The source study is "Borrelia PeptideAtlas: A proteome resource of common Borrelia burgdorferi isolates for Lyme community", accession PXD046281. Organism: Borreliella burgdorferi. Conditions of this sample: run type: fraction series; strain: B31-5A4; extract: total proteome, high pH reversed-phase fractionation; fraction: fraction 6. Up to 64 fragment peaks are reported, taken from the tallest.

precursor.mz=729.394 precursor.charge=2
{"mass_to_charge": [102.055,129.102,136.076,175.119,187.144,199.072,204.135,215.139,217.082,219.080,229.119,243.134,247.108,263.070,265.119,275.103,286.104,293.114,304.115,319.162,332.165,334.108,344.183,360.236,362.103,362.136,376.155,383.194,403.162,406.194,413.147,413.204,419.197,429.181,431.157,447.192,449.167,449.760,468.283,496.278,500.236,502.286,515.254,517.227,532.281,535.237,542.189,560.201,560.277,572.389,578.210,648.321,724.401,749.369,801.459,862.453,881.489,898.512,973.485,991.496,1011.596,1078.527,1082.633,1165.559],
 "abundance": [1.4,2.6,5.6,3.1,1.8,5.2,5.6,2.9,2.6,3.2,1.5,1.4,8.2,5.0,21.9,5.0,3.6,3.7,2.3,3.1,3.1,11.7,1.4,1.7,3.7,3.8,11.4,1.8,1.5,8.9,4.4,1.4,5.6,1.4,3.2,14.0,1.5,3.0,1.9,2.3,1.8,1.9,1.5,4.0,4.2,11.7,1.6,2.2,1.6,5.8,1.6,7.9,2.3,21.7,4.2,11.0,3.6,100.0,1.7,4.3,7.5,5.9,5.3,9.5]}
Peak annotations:
y1	175.119
internal M[+15.9949]A	219.080
b2	229.119
internal DM[+15.9949]	263.070
internal M[+15.9949]AL	332.165
internal DM[+15.9949]A	334.108
y3	360.236
b3	376.155
b4-CH4SO	383.194
a4	419.197
b4-H2O	429.181
b4	447.192
y9(2+)	449.760
b5-CH4SO	496.278
a5	532.281
b5	560.277
y5	572.389
y8	801.459
y9-NH3	881.489
y9	898.512
y10	1011.596
y11	1082.633
Possible identities:
1. IDM[+15.9949]ALPGGDVIGKR	0.99
Mods: oxidation on M3; Bonds covered: 8 of 13; Measured neutral mass: 1456.773 Da; Order not shown by the fragments: I1-D2, G7-D9, V10-I11, G12-K13